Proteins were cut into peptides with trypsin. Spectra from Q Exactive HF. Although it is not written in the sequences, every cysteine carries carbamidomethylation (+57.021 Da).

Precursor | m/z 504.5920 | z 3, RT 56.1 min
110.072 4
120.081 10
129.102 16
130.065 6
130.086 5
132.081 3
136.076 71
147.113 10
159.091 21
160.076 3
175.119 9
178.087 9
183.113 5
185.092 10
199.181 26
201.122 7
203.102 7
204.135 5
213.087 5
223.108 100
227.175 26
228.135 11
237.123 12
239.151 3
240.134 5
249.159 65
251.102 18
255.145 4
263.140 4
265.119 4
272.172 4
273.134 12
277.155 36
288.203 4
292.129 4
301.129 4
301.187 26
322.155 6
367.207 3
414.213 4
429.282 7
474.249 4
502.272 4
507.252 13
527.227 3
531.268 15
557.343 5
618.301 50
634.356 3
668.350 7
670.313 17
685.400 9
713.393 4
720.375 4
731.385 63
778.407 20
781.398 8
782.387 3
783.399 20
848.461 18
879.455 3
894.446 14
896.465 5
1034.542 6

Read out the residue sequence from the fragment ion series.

The neutral mass is 1510.754 Da for the 3+ precursor at m/z 504.5920.

For the y series, read from the C-terminus and start from water plus a proton (19.018):
y1 147.113: +128.095 = K
y2 204.135: +57.022 = G
y3 301.187: +97.052 = P
y4 429.282: +128.095 = K
y5 557.343: +128.061 = Q
y6 685.400: +128.057 = Q
y7 848.461: +163.061 = Y
y8 1034.542: +186.081 = W
Between the last y ion and the whole peptide (MH+): 477.22 = a stretch that the mass alone does not identify

Combined: [477.22]WYQQKPGK. These steps give only the mass of each gap.

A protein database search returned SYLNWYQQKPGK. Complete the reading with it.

Gap 477.22 -> SYLN (477.222)
The peptide's calculated mass is 1510.757 Da.

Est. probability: 0.99
Fragment ions: 129.102 [y1-H2O] | 130.086 [y1-NH3] | 136.076 [Y immonium] | 147.113 [y1] | 159.091 [W immonium] | 204.135 [y2] | 223.108 [a2] | 251.102 [b2] | 301.187 [y3] | 414.213 [internal LNW] | 429.282 [y4] | 557.343 [y5] | 685.400 [y6] | 848.461 [y7] | 1034.542 [y8]